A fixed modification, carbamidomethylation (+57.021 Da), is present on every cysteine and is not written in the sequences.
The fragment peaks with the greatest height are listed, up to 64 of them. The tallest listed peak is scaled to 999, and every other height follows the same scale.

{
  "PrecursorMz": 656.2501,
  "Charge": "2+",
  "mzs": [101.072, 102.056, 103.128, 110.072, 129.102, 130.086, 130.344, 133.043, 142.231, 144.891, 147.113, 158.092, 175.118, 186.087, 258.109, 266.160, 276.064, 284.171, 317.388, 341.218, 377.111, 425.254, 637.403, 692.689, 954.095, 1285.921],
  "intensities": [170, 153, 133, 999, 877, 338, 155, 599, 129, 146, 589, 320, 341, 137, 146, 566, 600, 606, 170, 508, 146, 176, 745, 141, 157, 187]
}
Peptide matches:
  CDTCM(+15.99)MNVHK, probability 55%
  CDTCMM(+15.99)NVHK, probability 35%
These differ only in where the modification sits.
Protein's organism: Homo sapiens
Fragment annotation (top candidate):
y1	147.113
y2	284.171
b2	276.064
b3	377.111
y1-H2O	129.102
y1-NH3	130.086
y2-H2O	266.160
a1	133.043
imm. H	110.072

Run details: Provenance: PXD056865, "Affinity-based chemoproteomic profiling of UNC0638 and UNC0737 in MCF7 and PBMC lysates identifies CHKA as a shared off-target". Sample organism: Homo sapiens. Digested with trypsin. MS instrument: Q Exactive. Multiply charged fragments may be listed at their singly charged m/z, since the data were charge-deconvoluted.